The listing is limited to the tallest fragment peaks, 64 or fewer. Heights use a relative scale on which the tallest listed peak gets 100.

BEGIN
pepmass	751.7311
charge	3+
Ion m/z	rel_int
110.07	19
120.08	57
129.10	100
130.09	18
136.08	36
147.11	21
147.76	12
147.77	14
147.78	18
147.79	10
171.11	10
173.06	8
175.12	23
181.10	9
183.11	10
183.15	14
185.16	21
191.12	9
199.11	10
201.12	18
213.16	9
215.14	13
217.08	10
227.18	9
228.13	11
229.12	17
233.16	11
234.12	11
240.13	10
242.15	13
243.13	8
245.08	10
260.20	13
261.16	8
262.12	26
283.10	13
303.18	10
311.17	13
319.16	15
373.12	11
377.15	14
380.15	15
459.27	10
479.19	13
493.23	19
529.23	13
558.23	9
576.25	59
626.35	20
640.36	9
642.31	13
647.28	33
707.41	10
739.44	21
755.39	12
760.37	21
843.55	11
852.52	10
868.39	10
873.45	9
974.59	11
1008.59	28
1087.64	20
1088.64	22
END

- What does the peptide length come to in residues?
  The peptide has 22 residues.

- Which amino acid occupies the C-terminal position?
  Residue: lysine (K).

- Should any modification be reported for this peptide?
  Yes, the peptide carries carbamidomethylation on C19.

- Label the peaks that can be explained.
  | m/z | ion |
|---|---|
| 147.11 | y1 +K |
| 319.16 | y3 +DG |
| 479.19 | y4 +C(+57.02) |
| 576.25 | y5 +P |
| 647.28 | y6 +A |
| 760.37 | y7 +L |
| 873.45 | y8 +L |
| 213.16 | b2 +IV |
| 626.35 | b7 |
| 739.44 | b8 +I |
| 852.52 | b9 +L |
| 129.10 | y1-H2O |
| 130.09 | y1-NH3 |
| 558.23 | y5-H2O |
| 185.16 | a2 |
| 242.15 | GIA internal |
| 373.12 | PC(+57.02)D internal |
| 529.23 | PTSNE internal |
| 642.31 | PTSNEL internal |

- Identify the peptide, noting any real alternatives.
    IVGDGIAILPTSNELLAPC(+57.02)DGK	99%

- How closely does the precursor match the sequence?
  Calculation gives m/z 751.7314, hence an error of -0.3 ppm.

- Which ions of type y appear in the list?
  y1, y3, y4, y5, y6, y7 and y8.

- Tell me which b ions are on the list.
  b2, b7, b8 and b9.